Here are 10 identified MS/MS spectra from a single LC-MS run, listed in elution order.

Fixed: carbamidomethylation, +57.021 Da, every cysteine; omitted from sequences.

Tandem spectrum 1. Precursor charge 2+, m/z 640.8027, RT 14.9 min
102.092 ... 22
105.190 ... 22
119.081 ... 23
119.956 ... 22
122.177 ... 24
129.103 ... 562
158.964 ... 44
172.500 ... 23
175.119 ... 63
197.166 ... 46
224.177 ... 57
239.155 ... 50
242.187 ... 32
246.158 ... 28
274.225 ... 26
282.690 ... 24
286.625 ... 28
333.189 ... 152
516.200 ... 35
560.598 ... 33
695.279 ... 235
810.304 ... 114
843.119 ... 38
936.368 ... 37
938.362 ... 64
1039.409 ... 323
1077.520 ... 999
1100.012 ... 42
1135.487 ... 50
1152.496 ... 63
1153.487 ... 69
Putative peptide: KLTQDSCDSAR
Est. probability: 0.99
Close rivals: none found
Modified residues: only the fixed ones | Molecular formula: C49H85N17O21S | Neutral mass: 1279.591 Da | Residues the ladder does not order: S6-D8
Ion assignments: {"175.119": "y1", "246.158": "y2", "333.189": "y3", "695.279": "y6", "810.304": "y7", "938.362": "y8", "1039.409": "y9", "1152.496": "y10", "242.187": "b2", "224.177": "b2-H2O"}

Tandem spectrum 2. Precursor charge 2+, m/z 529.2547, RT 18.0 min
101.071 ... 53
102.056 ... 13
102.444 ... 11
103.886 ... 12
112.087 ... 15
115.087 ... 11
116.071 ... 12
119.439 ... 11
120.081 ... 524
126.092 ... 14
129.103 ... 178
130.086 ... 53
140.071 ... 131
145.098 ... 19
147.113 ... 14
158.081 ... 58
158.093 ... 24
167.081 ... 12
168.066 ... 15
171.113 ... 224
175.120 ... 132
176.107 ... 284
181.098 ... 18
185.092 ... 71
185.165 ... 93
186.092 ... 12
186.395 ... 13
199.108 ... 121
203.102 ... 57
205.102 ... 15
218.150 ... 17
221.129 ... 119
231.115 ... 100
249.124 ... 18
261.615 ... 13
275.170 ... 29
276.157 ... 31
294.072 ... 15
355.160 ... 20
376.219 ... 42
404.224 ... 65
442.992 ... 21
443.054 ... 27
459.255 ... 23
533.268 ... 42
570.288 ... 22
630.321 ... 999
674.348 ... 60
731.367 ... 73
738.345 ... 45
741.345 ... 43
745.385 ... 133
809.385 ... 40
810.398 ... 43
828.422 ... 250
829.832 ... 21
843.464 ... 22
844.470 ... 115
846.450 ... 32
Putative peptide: FTASQM[+15.9949]TGAK
Est. probability: 0.99
Close rivals: none found
Modified residues: oxidation on M6 | Molecular formula: C44H72N12O16S | Neutral mass: 1056.495 Da | Residues the ladder does not order: F1-T2, S4-M6
Ion assignments: {"147.113": "y1", "218.150": "y2", "275.170": "y3", "376.219": "y4", "738.345": "y7", "809.385": "y8", "249.124": "b2", "129.103": "y1-H2O", "130.086": "y1-NH3", "459.255": "y5-CH4SO", "674.348": "y7-CH4SO", "745.385": "y8-CH4SO", "231.115": "b2-H2O", "221.129": "a2", "101.071": "immonium Q", "120.081": "immonium F"}

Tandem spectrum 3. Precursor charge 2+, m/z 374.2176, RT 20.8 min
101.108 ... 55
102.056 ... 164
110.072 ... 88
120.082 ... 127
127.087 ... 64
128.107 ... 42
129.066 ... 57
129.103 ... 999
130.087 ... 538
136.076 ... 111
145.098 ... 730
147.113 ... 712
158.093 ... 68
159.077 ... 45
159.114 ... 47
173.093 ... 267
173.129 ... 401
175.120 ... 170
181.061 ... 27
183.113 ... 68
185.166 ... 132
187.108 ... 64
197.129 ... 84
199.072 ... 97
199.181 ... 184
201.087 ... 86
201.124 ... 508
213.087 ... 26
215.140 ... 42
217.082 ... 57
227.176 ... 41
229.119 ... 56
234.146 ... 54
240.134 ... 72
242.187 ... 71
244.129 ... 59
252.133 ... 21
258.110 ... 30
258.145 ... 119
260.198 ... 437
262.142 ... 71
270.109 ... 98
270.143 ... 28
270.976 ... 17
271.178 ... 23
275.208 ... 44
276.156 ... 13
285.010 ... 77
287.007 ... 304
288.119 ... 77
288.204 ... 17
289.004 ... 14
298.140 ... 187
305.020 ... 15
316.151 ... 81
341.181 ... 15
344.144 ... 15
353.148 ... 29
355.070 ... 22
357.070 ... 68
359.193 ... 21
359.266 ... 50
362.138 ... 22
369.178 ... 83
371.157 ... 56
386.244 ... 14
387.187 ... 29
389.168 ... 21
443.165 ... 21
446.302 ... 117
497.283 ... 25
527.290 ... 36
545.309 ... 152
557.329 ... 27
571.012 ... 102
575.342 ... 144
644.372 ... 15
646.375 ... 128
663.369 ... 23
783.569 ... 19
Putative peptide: TAESVIK
Est. probability: 0.99
Close rivals: none found
Modified residues: none | Molecular formula: C32H58N8O12 | Neutral mass: 746.421 Da | Residues the ladder does not order: none
Ion assignments: {"147.113": "y1", "260.198": "y2", "359.266": "y3", "446.302": "y4", "575.342": "y5", "646.375": "y6", "173.093": "b2", "389.168": "b4", "129.103": "y1-H2O", "130.087": "y1-NH3", "242.187": "y2-H2O", "215.140": "y4-NH3++", "557.329": "y5-H2O", "371.157": "b4-H2O", "145.098": "a2", "270.109": "internal-AES-H2O", "288.119": "internal-AES", "298.140": "internal-ESV-H2O", "316.151": "internal-ESV", "387.187": "internal-AESV", "101.108": "immonium K", "102.056": "immonium E"}

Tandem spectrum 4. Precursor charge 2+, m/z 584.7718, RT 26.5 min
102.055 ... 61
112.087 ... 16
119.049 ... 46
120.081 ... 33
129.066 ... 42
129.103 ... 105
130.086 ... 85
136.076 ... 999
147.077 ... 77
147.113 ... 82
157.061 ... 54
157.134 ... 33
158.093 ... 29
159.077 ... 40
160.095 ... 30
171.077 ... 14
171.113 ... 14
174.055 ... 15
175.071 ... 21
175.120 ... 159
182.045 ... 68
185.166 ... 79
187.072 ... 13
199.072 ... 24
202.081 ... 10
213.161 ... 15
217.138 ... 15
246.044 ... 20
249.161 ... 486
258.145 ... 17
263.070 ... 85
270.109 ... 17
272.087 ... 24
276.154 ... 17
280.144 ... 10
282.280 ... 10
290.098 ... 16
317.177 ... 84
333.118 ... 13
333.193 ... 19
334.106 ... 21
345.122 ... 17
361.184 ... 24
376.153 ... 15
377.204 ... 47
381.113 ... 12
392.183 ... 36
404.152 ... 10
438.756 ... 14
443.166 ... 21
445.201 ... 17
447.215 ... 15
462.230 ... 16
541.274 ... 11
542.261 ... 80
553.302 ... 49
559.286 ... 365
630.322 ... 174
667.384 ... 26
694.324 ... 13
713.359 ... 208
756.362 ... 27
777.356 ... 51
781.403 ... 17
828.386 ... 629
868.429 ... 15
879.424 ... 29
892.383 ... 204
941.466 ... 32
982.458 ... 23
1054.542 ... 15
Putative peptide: YIDM[+15.9949]APTGER
Est. probability: 0.99
Close rivals: none found
Modified residues: oxidation on M4 | Molecular formula: C49H77N13O18S | Neutral mass: 1167.529 Da | Residues the ladder does not order: Y1-I2, G8-E9
Ion assignments: {"175.120": "y1", "361.184": "y3", "462.230": "y4", "559.286": "y5", "280.144": "y5++", "630.322": "y6", "777.356": "y7", "892.383": "y8", "392.183": "b3", "158.093": "y1-NH3", "445.201": "y4-NH3", "541.274": "y5-H2O", "542.261": "y5-NH3", "713.359": "y7-CH4SO", "828.386": "y8-CH4SO", "941.466": "y9-CH4SO", "249.161": "a2", "159.077": "internal-TG", "187.072": "internal-GE", "263.070": "internal-DM[+15.9949]", "334.106": "internal-DM[+15.9949]A", "376.153": "internal-IDM[+15.9949]", "102.055": "immonium E", "112.087": "immonium R-NH3", "136.076": "immonium Y"}

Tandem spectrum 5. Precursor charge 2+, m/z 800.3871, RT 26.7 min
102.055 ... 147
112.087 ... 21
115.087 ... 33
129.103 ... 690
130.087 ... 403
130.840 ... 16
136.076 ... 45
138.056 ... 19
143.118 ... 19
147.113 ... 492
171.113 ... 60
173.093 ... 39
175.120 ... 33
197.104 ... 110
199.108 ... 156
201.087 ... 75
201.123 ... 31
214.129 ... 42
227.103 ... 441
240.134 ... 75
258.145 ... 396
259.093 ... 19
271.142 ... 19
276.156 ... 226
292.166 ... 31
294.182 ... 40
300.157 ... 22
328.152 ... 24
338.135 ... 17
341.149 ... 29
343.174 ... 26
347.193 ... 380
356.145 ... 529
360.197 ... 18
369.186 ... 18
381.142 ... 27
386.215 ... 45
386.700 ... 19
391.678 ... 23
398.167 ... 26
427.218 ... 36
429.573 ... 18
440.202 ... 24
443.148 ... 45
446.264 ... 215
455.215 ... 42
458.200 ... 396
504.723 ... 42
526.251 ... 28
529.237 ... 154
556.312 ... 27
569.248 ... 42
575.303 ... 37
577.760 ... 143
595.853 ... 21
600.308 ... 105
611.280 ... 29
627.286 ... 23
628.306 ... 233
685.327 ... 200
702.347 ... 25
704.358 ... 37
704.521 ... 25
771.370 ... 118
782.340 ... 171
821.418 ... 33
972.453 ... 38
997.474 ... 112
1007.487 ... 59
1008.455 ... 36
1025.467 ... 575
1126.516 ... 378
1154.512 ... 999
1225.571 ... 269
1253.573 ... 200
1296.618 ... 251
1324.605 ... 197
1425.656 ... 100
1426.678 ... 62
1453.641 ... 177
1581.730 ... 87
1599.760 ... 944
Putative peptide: GREDAVGNPEEVAEK
Est. probability: 0.99
Close rivals: none found
Modified residues: none | Molecular formula: C65H106N20O27 | Neutral mass: 1598.760 Da | Residues the ladder does not order: G1-R2, N8-P9
Ion assignments: {"147.113": "y1", "276.156": "y2", "347.193": "y3", "446.264": "y4", "575.303": "y5", "704.358": "y6", "972.453": "y9", "214.129": "b2", "343.174": "b3", "458.200": "b4", "529.237": "b5", "628.306": "b6", "685.327": "b7", "1025.467": "b10", "1154.512": "b11", "577.760": "b11++", "1253.573": "b12", "627.286": "b12++", "1324.605": "b13", "1453.641": "b14", "129.103": "y1-H2O", "130.087": "y1-NH3", "258.145": "y2-H2O", "197.104": "b2-NH3", "611.280": "b6-NH3", "782.340": "b8-NH3", "391.678": "b8-NH3++", "440.202": "b9-NH3++", "1008.455": "b10-NH3", "504.723": "b10-NH3++", "569.248": "b11-NH3++", "600.308": "a6", "997.474": "a10", "1126.516": "a11", "1296.618": "a13", "1425.656": "a14", "1599.760": "precursor", "143.118": "internal-AV-CO", "171.113": "internal-AV", "173.093": "internal-AE-CO", "199.108": "internal-PE-CO", "201.087": "internal-AE", "227.103": "internal-PE", "259.093": "internal-EE", "271.142": "internal-VGN", "300.157": "internal-EVA", "338.135": "internal-PEE-H2O", "341.149": "internal-NPE", "356.145": "internal-PEE", "398.167": "internal-GNPE", "455.215": "internal-PEEV", "526.251": "internal-PEEVA", "102.055": "immonium E", "112.087": "immonium R-NH3"}

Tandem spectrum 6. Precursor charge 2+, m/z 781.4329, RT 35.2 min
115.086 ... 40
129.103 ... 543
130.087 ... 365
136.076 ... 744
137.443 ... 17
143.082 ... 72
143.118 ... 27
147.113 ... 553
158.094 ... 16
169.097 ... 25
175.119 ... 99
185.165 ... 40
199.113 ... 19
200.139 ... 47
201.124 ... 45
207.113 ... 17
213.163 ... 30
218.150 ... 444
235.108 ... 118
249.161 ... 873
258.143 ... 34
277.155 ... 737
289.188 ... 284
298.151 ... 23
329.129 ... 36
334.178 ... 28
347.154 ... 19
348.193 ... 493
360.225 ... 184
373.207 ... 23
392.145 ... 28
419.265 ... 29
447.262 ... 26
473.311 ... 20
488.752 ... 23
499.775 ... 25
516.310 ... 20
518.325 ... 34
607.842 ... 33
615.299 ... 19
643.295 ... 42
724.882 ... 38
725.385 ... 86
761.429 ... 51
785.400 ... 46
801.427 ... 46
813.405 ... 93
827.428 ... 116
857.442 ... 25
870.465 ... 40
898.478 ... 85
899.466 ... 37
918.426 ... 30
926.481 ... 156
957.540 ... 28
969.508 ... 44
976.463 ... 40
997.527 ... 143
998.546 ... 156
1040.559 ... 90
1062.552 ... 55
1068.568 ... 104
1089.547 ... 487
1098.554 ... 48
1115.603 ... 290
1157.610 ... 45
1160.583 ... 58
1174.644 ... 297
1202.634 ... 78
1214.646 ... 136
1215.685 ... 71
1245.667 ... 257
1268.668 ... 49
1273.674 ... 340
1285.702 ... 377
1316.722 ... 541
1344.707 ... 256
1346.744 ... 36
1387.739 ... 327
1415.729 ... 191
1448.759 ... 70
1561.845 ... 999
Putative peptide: IYAVGTRPACIAAAK
Est. probability: 0.99
Close rivals: none found
Modified residues: only the fixed ones | Molecular formula: C69H116N20O19S | Neutral mass: 1560.851 Da | Residues the ladder does not order: G5-T6, P8-C10
Ion assignments: {"147.113": "y1", "218.150": "y2", "289.188": "y3", "360.225": "y4", "473.311": "y5", "801.427": "y8", "957.540": "y9", "1115.603": "y11", "1214.646": "y12", "607.842": "y12++", "1285.702": "y13", "1448.759": "y14", "724.882": "y14++", "277.155": "b2", "348.193": "b3", "447.262": "b4", "761.429": "b7", "1089.547": "b10", "1202.634": "b11", "1273.674": "b12", "1344.707": "b13", "1415.729": "b14", "129.103": "y1-H2O", "130.087": "y1-NH3", "200.139": "y2-H2O", "201.124": "y2-NH3", "1040.559": "y10-H2O", "1098.554": "y11-NH3", "1268.668": "y13-NH3", "249.161": "a2", "419.265": "a4", "1174.644": "a11", "1316.722": "a13", "1561.845": "precursor", "115.086": "internal-AA-CO", "143.082": "internal-AA", "169.097": "internal-PA", "207.113": "internal-YA-CO", "235.108": "internal-YA", "258.143": "internal-VGT", "329.129": "internal-PAC", "334.178": "internal-YAV", "136.076": "immonium Y"}

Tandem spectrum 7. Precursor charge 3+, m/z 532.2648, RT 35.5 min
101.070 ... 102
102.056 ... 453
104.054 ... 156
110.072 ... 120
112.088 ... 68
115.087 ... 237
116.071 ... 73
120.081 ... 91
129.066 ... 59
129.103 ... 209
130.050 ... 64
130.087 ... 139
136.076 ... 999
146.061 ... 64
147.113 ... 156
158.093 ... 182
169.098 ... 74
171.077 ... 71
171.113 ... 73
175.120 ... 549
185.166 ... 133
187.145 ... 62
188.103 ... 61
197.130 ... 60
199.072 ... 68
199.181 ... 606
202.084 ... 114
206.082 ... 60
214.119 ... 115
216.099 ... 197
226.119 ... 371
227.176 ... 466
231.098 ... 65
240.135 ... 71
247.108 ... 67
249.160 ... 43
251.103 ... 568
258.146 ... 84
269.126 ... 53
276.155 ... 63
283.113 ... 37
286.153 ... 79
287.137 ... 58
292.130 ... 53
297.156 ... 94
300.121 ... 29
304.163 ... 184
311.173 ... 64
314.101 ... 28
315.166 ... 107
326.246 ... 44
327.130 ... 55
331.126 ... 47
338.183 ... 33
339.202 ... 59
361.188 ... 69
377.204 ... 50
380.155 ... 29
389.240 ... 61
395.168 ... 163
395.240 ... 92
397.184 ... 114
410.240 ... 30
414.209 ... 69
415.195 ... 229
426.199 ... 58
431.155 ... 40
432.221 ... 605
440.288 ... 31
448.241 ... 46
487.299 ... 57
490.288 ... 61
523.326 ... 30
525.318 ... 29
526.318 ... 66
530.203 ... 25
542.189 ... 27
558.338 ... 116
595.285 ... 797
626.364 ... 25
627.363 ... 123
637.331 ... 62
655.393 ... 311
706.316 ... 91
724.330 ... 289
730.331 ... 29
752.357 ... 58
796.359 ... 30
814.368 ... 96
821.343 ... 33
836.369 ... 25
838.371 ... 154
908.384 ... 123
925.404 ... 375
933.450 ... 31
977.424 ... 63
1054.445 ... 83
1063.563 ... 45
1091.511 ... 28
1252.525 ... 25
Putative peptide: ILVNTESNEYQER
Est. probability: 0.99
Close rivals: none found
Modified residues: none | Molecular formula: C67H107N19O26 | Neutral mass: 1593.773 Da | Residues the ladder does not order: none
Ion assignments: {"175.120": "y1", "304.163": "y2", "432.221": "y3", "595.285": "y4", "724.330": "y5", "838.371": "y6", "925.404": "y7", "1054.445": "y8", "227.176": "b2", "326.246": "b3", "440.288": "b4", "158.093": "y1-NH3", "286.153": "y2-H2O", "287.137": "y2-NH3", "414.209": "y3-H2O", "415.195": "y3-NH3", "706.316": "y5-H2O", "821.343": "y6-NH3", "908.384": "y7-NH3", "523.326": "b5-H2O", "199.181": "a2", "188.103": "internal-NT-CO", "202.084": "internal-SN", "214.119": "internal-VN", "216.099": "internal-NT", "231.098": "internal-TE", "292.130": "internal-YQ", "297.156": "internal-VNT-H2O", "315.166": "internal-VNT", "331.126": "internal-ESN", "101.070": "immonium Q", "102.056": "immonium E", "112.088": "immonium R-NH3", "136.076": "immonium Y"}

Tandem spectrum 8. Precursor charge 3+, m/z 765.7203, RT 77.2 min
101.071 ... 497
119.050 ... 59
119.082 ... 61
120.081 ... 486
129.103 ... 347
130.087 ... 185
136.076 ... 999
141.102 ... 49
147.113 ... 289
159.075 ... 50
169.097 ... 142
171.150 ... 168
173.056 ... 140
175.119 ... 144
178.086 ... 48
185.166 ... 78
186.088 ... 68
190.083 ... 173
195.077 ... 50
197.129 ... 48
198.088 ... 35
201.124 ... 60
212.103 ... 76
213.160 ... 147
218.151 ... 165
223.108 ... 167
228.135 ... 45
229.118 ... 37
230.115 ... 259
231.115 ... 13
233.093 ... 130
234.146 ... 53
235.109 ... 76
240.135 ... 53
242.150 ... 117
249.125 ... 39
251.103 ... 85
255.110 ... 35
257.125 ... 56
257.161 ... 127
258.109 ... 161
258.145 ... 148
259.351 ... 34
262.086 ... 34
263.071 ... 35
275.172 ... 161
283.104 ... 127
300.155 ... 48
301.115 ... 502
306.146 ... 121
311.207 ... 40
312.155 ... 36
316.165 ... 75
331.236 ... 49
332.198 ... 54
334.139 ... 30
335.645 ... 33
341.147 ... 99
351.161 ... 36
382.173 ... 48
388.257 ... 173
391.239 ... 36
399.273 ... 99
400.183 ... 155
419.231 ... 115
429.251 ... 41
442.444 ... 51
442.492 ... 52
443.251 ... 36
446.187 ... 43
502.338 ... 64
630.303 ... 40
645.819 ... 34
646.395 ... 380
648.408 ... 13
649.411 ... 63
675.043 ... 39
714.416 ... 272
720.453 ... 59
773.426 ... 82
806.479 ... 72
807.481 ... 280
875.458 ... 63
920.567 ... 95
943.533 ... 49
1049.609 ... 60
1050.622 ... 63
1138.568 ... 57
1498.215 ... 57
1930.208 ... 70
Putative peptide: DGQVITLNM[+15.9949]GIDFNDPAFIAK
Est. probability: 0.90
Close rivals: none found
Modified residues: oxidation on M9 | Molecular formula: C102H159N25O33S | Neutral mass: 2294.139 Da | Residues the ladder does not order: D1-G2, I5-F13, N14-D15, A17-F18
Ion assignments: {"147.113": "y1", "218.151": "y2", "331.236": "y3", "275.172": "y5++", "646.395": "y6", "875.458": "y8", "173.056": "b2", "301.115": "b3", "400.183": "b4", "129.103": "y1-H2O", "130.087": "y1-NH3", "201.124": "y2-NH3", "645.819": "y12-NH3++", "283.104": "b3-H2O", "382.173": "b4-H2O", "316.165": "internal-PAF", "332.198": "internal-AFI", "429.251": "internal-PAFI", "101.071": "immonium Q", "120.081": "immonium F"}

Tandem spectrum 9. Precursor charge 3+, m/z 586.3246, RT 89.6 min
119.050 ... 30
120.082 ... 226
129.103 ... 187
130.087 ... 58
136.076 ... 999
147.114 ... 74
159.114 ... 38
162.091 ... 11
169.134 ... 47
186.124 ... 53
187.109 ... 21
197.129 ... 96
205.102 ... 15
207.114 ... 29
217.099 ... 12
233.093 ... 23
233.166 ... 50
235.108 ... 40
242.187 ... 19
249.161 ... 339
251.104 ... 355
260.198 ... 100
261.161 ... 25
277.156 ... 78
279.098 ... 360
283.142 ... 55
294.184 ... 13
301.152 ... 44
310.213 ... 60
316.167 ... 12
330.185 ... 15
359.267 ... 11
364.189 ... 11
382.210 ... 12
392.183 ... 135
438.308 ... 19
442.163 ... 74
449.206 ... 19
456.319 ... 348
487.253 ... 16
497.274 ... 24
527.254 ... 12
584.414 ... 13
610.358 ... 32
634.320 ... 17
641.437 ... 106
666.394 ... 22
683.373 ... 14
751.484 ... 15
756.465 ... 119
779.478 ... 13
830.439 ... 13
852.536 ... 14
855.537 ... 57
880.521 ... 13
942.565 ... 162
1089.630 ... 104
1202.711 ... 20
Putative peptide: LYDYLFSVDGKPVLK
Est. probability: 0.99
Close rivals: none found
Modified residues: none | Molecular formula: C85H129N17O23 | Neutral mass: 1755.952 Da | Residues the ladder does not order: L1-Y2
Ion assignments: {"147.114": "y1", "260.198": "y2", "359.267": "y3", "456.319": "y4", "584.414": "y5", "641.437": "y6", "756.465": "y7", "855.537": "y8", "942.565": "y9", "1089.630": "y10", "1202.711": "y11", "277.156": "b2", "392.183": "b3", "129.103": "y1-H2O", "130.087": "y1-NH3", "242.187": "y2-H2O", "438.308": "y4-H2O", "249.161": "a2", "364.189": "a3", "159.114": "internal-SV-CO", "169.134": "internal-PV-CO", "186.124": "internal-GK", "187.109": "internal-SV", "197.129": "internal-PV", "207.114": "internal-FS-CO", "217.099": "internal-FS-H2O", "233.166": "internal-LF-CO", "235.108": "internal-FS", "251.104": "internal-YD-CO", "261.161": "internal-LF", "279.098": "internal-YD", "301.152": "internal-DGK", "310.213": "internal-PVL", "442.163": "internal-YDY", "449.206": "internal-FSVD", "120.082": "immonium F", "136.076": "immonium Y"}

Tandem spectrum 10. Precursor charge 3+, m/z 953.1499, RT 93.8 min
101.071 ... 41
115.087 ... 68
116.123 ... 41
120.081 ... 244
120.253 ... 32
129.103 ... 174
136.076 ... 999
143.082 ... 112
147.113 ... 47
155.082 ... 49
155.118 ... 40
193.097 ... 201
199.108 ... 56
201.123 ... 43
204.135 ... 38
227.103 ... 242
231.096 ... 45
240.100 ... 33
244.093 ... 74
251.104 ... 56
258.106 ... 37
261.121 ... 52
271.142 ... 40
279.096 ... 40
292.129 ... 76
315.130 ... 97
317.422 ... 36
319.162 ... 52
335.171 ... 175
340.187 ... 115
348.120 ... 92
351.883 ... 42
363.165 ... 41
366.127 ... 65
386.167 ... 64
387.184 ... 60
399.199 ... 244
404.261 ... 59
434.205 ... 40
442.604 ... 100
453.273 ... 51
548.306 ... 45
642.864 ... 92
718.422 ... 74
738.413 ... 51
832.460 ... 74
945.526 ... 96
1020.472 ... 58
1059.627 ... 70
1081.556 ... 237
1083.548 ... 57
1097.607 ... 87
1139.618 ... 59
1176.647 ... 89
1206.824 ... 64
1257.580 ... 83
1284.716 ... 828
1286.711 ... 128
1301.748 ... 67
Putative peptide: AAGYADQAAIYDSYLPEILNAVTKDGK
Est. probability: 0.90
Close rivals: none found
Modified residues: none | Molecular formula: C128H197N31O43 | Neutral mass: 2856.428 Da | Residues the ladder does not order: G3-Y4, D6-L15, P16-L19, N20-V22, T23-K24
Ion assignments: {"147.113": "y1", "204.135": "y2", "319.162": "y3", "548.306": "y5", "832.460": "y8", "1284.716": "y12", "642.864": "y12++", "143.082": "b2", "363.165": "b4", "434.205": "b5", "129.103": "y1-H2O", "115.087": "a2", "335.171": "a4", "199.108": "internal-PE-CO", "201.123": "internal-VT", "227.103": "internal-PE", "244.093": "internal-DQ", "251.104": "internal-SY", "271.142": "internal-QAA", "279.096": "internal-YD", "292.129": "internal-AGY", "315.130": "internal-ADQ", "340.187": "internal-LPE", "386.167": "internal-ADQA", "453.273": "internal-LPEI", "101.071": "immonium Q", "136.076": "immonium Y"}

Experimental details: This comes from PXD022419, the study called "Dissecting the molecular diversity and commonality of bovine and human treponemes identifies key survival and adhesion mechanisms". Sample conditions: organism: Treponema sp. T19; material: cell pellet. The enzyme used for digestion was trypsin. Instrument: Q Exactive.